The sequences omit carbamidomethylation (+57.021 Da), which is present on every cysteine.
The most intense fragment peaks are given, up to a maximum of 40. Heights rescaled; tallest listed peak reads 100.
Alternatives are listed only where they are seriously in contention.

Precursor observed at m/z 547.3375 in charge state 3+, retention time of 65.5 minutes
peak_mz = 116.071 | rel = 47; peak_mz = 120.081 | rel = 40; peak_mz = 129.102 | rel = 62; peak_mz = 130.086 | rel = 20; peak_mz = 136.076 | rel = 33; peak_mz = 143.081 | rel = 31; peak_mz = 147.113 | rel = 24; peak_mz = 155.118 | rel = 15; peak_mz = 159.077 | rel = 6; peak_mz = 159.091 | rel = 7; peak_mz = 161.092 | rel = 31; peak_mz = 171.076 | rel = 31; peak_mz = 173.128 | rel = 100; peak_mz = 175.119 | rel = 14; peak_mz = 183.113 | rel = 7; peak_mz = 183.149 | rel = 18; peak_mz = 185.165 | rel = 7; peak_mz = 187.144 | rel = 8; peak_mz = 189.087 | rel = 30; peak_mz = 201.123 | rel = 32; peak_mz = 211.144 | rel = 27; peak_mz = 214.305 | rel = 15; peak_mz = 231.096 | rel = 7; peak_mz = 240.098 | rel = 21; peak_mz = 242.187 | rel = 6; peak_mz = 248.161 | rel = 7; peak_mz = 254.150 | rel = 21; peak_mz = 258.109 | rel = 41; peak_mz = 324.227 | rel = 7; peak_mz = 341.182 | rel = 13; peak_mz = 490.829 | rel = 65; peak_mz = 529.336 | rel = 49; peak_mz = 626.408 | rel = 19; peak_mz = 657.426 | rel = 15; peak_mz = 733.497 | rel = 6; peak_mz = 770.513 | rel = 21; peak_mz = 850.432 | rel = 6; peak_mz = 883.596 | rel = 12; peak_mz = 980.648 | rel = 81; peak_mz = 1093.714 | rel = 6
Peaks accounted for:
116.071 y(2)-NH3^2
129.102 y(1)-H2O
130.086 y(1)-NH3
147.113 y(1)
159.077 internal GT
161.092 a(2)
171.076 b(2)-H2O
173.128 internal SI-CO
183.113 internal SI-H2O
183.149 internal LP-CO
189.087 b(2)
201.123 internal SI
211.144 internal LP
242.187 internal LK
248.161 y(2)
258.109 b(3)-H2O
324.227 internal LPL
490.829 y(9)^2
529.336 y(5)
626.408 y(12)^2
657.426 y(6)
770.513 y(7)
883.596 y(8)
980.648 y(9)
Hits:
* STSIGTLPLLKPALTK, probability 0.99
Molecular formula: C75H134N18O22
Theoretical neutral mass: 1638.9920 Da
Intensity explained: 75%
Backbone bonds with an ion: 9 of 15
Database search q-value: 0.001
Source protein: Echinoderm microtubule-associated protein-like 2 (DPMN_101980, A0A9D4LKE9)
Residues: 164-179
Protein's organism: Dreissena polymorpha
Observed mass: 1638.991 Da

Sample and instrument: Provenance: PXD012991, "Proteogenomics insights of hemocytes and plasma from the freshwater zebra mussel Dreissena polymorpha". Species of origin: Dreissena polymorpha. Proteins run briefly into SDS-PAGE, excised as a single band, trypsin digested; peptides analysed by LC-MS/MS on a Q Exactive HF. Peptides were generated by digestion with trypsin.